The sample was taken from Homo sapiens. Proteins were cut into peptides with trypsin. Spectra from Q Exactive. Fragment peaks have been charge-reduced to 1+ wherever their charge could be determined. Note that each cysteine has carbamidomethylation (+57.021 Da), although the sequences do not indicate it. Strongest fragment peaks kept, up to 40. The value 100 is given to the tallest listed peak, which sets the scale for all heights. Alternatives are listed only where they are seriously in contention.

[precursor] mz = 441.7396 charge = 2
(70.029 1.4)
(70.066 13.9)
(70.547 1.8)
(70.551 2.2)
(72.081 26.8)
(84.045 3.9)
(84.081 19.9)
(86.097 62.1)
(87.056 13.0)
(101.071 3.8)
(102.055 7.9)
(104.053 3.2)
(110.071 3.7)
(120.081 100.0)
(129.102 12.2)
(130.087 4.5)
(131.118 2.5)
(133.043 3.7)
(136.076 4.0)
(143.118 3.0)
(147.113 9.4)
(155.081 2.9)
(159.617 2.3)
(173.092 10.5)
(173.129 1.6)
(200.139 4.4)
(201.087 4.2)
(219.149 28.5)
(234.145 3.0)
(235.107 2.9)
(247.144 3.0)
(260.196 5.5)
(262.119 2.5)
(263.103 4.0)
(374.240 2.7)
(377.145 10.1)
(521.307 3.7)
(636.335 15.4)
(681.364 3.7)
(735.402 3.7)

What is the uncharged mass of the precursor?
881.465 Da = 2 × (m/z − 1.00728).

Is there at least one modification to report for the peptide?
No, nothing to report.

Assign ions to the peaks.
147.11 is y1; 260.20 is y2; 374.24 is y3; 521.31 is y4; 636.34 is y5; 735.40 is y6; 247.14 is b2; 129.10 is y1-H2O; 130.09 is y1-NH3; 219.15 is a2; 235.11 is int(DF-CO); 262.12 is int(FN); 263.10 is int(DF); 377.15 is int(DFN); 72.08 is immonium V; 84.08 is immonium K-NH3; 86.10 is immonium L/I; 87.06 is immonium N; 120.08 is immonium F

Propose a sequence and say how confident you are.
FVDFNIK
Confidence in the match: 99%

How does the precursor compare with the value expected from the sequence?
Calculation gives m/z 441.7396, hence an error of -0.1 ppm.